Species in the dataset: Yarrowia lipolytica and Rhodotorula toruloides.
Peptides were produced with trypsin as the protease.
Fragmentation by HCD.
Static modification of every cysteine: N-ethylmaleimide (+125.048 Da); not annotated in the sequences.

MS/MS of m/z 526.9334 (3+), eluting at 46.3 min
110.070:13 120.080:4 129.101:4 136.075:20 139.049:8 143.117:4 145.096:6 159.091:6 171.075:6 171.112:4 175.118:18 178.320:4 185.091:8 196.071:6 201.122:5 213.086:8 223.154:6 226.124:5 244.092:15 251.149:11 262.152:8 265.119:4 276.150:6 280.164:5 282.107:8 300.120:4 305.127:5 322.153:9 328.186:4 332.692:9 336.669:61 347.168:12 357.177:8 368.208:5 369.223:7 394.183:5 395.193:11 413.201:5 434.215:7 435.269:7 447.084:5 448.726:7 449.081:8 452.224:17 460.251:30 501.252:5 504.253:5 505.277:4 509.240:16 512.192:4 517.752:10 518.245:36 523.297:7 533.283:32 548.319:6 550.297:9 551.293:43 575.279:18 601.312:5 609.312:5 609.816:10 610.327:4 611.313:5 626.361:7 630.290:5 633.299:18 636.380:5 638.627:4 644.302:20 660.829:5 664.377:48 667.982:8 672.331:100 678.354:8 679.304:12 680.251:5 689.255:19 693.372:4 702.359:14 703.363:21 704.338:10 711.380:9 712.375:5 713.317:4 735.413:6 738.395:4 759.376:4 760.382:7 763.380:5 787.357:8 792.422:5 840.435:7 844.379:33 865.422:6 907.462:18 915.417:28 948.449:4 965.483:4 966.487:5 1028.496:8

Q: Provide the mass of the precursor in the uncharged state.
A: Multiplying (m/z − 1.00728) by 3 gives a neutral mass of 1577.778 Da.

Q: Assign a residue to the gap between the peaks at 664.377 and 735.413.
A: For a gap of 71.036, the match is alanine (A), with residue mass 71.037.

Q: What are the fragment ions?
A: H immonium 110.070, internal IG-CO 143.117, internal IG 171.112, y1 175.118, internal DP-CO 185.091, internal DP 213.086, a2 223.154, internal AGD 244.092, b2 251.149, b5(2+) 276.150, b6(2+) 332.692, y6(2+) 336.669, y3 347.168, internal LAGD 357.177, b7(2+) 368.208, y7(2+) 394.183, b4-H2O 434.215, b4 452.224, y4 460.251, a5 523.297, b5-H2O 533.283, b5 551.293, y5 575.279, a6 636.380, b6 664.377, y6 672.331, b7 735.413, y7 787.357, y8 844.379, b9 907.462, y9 915.417, y10 1028.496

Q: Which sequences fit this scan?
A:
1. HINSVLAGDPDIGDR | 99%

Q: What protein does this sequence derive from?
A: Fimbrin (RHTO0S_31e00364g, A0A061BK08, Rhodotorula toruloides), residues 165 to 179; it is shared, with other genes numbering 1.

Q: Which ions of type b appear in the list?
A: b2, b4, b5, b6, b7 and b9.

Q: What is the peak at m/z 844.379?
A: The peak at m/z 844.379 belongs to y8, i.e. the last 8 residues (GDPDIGDR), charge 1+.